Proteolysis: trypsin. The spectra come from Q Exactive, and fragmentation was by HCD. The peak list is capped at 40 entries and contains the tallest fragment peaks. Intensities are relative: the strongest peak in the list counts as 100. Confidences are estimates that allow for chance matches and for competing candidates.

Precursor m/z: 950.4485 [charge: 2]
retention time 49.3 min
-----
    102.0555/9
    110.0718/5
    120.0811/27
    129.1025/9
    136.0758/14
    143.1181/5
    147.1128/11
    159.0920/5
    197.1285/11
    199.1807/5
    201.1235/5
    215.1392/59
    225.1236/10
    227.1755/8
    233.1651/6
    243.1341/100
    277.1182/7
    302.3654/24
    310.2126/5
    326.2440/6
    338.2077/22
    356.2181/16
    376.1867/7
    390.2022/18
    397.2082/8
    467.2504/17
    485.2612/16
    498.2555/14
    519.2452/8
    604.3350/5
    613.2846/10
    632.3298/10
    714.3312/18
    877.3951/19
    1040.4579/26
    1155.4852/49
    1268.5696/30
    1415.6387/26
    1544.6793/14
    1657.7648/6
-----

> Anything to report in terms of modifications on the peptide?
No, none.

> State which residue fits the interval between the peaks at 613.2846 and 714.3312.
With a residue mass of 101.0477, threonine (T) matches the gap of 101.0466.

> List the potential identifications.
EILEFIDYYTDTSYK - 0.99

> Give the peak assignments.
147.1128 → y1
397.2082 → y3
498.2555 → y4
613.2846 → y5
714.3312 → y6
877.3951 → y7
1040.4579 → y8
1155.4852 → y9
1268.5696 → y10
1415.6387 → y11
1544.6793 → y12
1657.7648 → y13
243.1341 → b2
356.2181 → b3
485.2612 → b4
632.3298 → b5
129.1025 → y1-H2O
225.1236 → b2-H2O
338.2077 → b3-H2O
467.2504 → b4-H2O
102.0555 → a1
215.1392 → a2
604.3350 → a5
199.1807 → int. IL-CO
227.1755 → int. IL
277.1182 → int. EF
376.1867 → int. FID
390.2022 → int. LEF
120.0811 → immonium F
136.0758 → immonium Y

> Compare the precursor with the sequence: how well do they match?
Theoretical m/z = 950.4486, thus error = -0.1 ppm.

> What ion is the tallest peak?
m/z 243.1341 represents b2, namely the first 2 residues (EI), charge 1+.

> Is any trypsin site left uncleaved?
No missed sites.

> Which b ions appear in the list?
b2, b3, b4 and b5.